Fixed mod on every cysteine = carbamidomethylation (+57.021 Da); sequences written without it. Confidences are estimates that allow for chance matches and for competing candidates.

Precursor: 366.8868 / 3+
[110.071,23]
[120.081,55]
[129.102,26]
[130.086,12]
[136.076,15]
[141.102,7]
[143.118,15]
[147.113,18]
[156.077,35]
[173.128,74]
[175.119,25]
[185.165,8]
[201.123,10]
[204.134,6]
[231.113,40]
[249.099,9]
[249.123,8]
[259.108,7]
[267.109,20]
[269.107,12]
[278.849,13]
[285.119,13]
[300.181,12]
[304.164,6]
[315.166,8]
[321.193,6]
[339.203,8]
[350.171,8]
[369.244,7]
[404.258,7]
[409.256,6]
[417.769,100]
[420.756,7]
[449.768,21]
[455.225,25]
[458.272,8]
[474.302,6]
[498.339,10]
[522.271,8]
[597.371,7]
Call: SLPM[Oxidation]RPIIR
Probability: 0.90
Other contenders: none close
Modifications: oxidation on M4; Theoretical neutral mass: 1097.6379 Da; Precursor error: +0.6 ppm; Share of listed intensity explained: 35%; Bonds covered: 3 of 8; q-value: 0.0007; Measured neutral mass: 1097.639 Da
Fragment assignments: 173.128 [a2], 175.119 [y1], 201.123 [b2], 300.181 [y7^3], 417.769 [y7-64^2], 449.768 [y7^2], 498.339 [y4]

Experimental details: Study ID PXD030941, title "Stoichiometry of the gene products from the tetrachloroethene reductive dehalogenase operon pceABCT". Species: Dehalobacter restrictus. The protease here was trypsin. MS/MS on Orbitrap Exploris 480, fragmentation by HCD.